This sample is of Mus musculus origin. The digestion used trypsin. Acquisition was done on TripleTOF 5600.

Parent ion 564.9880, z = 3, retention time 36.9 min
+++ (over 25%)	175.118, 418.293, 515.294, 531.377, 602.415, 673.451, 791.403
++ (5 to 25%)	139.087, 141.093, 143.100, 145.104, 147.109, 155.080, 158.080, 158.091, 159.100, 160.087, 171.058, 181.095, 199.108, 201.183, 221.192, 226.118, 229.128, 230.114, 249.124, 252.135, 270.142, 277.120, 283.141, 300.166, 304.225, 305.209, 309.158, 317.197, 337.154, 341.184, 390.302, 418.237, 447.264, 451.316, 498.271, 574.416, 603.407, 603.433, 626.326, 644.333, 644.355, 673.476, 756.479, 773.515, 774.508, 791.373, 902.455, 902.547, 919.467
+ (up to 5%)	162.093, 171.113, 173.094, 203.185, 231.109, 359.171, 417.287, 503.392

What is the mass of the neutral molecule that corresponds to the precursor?
1691.942 Da, where the mass equals 3 times (m/z − 1.00728).

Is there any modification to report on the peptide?
Yes, namely an iTRAQ 8-plex tag on the N-terminus.

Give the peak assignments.
175.12 y1, 317.20 y3, 159.10 y3^2, 418.24 y4, 515.29 y5, 644.33 y6, 791.40 y7, 919.47 y8, 418.29 b1, 531.38 b2, 602.42 b3, 673.45 b4, 774.51 b5, 902.55 b6, 158.09 y1-NH3, 229.13 y2-NH3, 300.17 y3-NH3, 498.27 y5-NH3, 626.33 y6-H2O, 756.48 b5-H2O, 390.30 a1, 503.39 a2, 574.42 a3, 171.11 PT-CO internal, 181.10 PT-H2O internal, 199.11 PT internal, 230.11 TQ internal, 270.14 PTA internal, 305.21 cleaved tag

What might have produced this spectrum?
[iTRAQ8plex]-ILAATQFEPTAAR
Certainty: 0.99

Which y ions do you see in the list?
y1, y3, y4, y5, y6, y7 and y8.